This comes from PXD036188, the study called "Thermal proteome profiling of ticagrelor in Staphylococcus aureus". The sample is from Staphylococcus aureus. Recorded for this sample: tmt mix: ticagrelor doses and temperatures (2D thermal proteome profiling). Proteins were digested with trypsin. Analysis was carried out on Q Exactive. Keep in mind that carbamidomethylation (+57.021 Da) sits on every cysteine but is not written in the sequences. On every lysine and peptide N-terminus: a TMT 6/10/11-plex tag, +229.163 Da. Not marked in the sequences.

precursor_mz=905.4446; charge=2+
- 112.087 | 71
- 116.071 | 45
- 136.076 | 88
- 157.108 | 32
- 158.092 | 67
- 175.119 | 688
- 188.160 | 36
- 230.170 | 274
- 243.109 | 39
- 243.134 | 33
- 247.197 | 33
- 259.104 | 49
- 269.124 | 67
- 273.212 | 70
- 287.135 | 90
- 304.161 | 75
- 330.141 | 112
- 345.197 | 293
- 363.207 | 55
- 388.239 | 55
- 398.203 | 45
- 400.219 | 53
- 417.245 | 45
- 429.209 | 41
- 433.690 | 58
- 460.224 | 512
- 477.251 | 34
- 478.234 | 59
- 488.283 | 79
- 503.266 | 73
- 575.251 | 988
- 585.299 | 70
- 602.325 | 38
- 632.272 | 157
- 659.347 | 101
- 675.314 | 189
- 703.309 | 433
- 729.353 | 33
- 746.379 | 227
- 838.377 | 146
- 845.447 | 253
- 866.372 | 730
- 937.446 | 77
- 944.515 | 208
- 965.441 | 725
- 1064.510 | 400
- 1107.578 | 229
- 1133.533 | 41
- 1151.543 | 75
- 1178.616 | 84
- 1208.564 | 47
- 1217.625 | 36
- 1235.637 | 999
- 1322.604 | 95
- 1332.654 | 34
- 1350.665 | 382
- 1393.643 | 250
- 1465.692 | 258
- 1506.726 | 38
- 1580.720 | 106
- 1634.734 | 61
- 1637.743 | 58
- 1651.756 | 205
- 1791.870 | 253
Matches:
1) DDDGAYVVSGNAIER (confident, 99%)
Chemical formula: C73[13C]4H121N20[15N]O29; Calculated mass: 1808.8744 Da; Explained intensity: 88%; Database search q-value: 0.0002; From protein: GTPase Obg (obg, Q99TK9); Order taken from the database: none
Peak identities:
- 112.087 | 71 [imm R-NH3]
- 116.071 | 45 [?]
- 136.076 | 88 [imm Y]
- 157.108 | 32 [y1-H2O]
- 158.092 | 67 [y1-NH3]
- 175.119 | 688 [y1]
- 188.160 | 36 [?]
- 230.170 | 274 [intact tag]
- 243.109 | 39 [GNA internal]
- 243.134 | 33 [IE internal]
- 247.197 | 33 [?]
- 259.104 | 49 [SGN internal]
- 269.124 | 67 [?]
- 273.212 | 70 [?]
- 287.135 | 90 [y2-NH3]
- 304.161 | 75 [y2]
- 330.141 | 112 [SGNA internal]
- 345.197 | 293 [b1]
- 363.207 | 55 [?]
- 388.239 | 55 [?]
- 398.203 | 45 [?]
- 400.219 | 53 [y3-NH3]
- 417.245 | 45 [y3]
- 429.209 | 41 [?]
- 433.690 | 58 [?]
- 460.224 | 512 [b2]
- 477.251 | 34 [?]
- 478.234 | 59 [?]
- 488.283 | 79 [y4]
- 503.266 | 73 [?]
- 575.251 | 988 [b3]
- 585.299 | 70 [y5-NH3]
- 602.325 | 38 [y5]
- 632.272 | 157 [b4]
- 659.347 | 101 [y6]
- 675.314 | 189 [a5]
- 703.309 | 433 [b5]
- 729.353 | 33 [y7-NH3]
- 746.379 | 227 [y7]
- 838.377 | 146 [a6]
- 845.447 | 253 [y8]
- 866.372 | 730 [b6]
- 937.446 | 77 [a7]
- 944.515 | 208 [y9]
- 965.441 | 725 [b7]
- 1064.510 | 400 [b8]
- 1107.578 | 229 [y10]
- 1133.533 | 41 [b9-H2O]
- 1151.543 | 75 [b9]
- 1178.616 | 84 [y11]
- 1208.564 | 47 [b10]
- 1217.625 | 36 [y12-H2O]
- 1235.637 | 999 [y12]
- 1322.604 | 95 [b11]
- 1332.654 | 34 [y13-H2O]
- 1350.665 | 382 [y13]
- 1393.643 | 250 [b12]
- 1465.692 | 258 [y14]
- 1506.726 | 38 [b13]
- 1580.720 | 106 [?]
- 1634.734 | 61 [?]
- 1637.743 | 58 [?]
- 1651.756 | 205 [?]
- 1791.870 | 253 [?]